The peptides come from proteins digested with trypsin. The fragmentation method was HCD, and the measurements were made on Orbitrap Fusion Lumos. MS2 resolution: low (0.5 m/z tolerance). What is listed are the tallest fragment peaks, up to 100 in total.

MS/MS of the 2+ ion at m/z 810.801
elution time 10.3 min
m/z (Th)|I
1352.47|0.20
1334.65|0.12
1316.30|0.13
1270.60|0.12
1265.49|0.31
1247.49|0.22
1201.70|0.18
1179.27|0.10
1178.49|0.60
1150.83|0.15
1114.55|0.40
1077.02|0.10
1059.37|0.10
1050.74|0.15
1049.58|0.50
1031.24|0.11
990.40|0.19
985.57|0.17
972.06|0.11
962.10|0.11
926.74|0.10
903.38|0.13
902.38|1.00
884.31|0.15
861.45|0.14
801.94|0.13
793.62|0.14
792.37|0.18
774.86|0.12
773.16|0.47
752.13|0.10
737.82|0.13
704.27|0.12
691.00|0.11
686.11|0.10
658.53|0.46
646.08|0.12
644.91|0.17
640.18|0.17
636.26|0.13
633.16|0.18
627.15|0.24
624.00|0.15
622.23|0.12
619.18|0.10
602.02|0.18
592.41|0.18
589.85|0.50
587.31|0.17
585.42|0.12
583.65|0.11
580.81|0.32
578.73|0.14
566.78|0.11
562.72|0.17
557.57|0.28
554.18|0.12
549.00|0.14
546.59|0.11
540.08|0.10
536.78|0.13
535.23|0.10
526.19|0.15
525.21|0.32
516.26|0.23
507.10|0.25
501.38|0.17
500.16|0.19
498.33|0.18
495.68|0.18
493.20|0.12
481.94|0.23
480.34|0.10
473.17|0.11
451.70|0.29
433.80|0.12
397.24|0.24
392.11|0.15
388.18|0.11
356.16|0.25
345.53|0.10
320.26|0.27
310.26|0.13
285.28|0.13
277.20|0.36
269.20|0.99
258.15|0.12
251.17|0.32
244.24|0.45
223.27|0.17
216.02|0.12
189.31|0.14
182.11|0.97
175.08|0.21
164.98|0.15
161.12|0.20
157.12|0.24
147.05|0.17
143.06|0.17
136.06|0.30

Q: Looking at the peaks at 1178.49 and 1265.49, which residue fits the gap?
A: Here the gap is 87.00, a match for serine (S) with its residue mass of 87.03.

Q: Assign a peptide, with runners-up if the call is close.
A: STSSHGTDEM(ox)ESSSY (confidence 0.99)

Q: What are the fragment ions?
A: 182.11 y1; 269.20 y2; 356.16 y3; 500.16 b5; 902.38 b9; 525.21 b10++; 1178.49 b11; 589.85 b11++; 1265.49 b12; 1352.47 b13; 251.17 y2-H2O; 258.15 b3-H2O; 884.31 b9-H2O; 1247.49 b12-H2O; 161.12 a2; 801.94 precursor-H2O++; 136.06 immonium Y; 903.38 b9 isotope

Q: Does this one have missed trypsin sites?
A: None were missed.

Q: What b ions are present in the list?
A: b5, b9, b10, b11, b12 and b13.

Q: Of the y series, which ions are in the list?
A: y1, y2 and y3.